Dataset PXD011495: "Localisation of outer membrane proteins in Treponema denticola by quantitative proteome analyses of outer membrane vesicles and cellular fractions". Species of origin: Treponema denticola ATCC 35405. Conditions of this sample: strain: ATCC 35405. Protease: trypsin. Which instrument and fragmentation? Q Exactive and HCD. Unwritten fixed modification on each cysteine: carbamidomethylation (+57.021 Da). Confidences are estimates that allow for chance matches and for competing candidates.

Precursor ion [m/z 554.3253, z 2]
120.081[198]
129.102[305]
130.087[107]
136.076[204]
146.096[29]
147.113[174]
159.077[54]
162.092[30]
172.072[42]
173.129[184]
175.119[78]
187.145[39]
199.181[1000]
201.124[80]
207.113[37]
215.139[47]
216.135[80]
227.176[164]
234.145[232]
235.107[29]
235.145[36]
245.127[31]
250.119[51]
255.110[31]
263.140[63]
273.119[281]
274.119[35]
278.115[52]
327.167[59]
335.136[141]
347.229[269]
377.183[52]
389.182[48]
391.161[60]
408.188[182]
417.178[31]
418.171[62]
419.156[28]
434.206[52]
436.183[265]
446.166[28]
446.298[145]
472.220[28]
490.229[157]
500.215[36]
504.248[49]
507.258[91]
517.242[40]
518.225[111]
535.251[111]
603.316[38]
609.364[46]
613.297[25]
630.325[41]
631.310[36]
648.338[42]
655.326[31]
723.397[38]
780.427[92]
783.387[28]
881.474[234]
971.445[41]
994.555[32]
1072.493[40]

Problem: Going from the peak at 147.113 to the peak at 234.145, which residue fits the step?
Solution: Observed 87.032, residue mass 87.032, matched to serine (S).

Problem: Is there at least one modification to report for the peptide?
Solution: No.

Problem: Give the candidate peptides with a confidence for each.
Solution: {"IITGNYVLSK": "near certain"}

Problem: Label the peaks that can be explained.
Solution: 199.181 is a2; 129.102 is y1-18; 273.119 is int. TGN; 347.229 is y3; 436.183 is int. TGNY; 881.474 is y8; 234.145 is y2; 136.076 is imm Y; 147.113 is y1; 227.176 is b2; 446.298 is y4; 335.136 is int. GNY; 130.087 is y1-17; 780.427 is y7; 216.135 is y2-18; 263.140 is int. YV; 159.077 is int. TG; 278.115 is int. NY; 377.183 is int. NYV; 434.206 is int. GNYV; 250.119 is int. NY-28; 215.139 is int. IT; 609.364 is y5; 172.072 is int. GN; 187.145 is int. IT-28; 235.145 is int. YV-28; 994.555 is y9; 255.110 is int. TGN-18
Probably co-isolated: SLFSGVTGMQNHQTR [z=3] - 175.119 is y1; 201.124 is b2; 655.326 is y5; 783.387 is y6; 971.445 is y8; 1072.493 is y9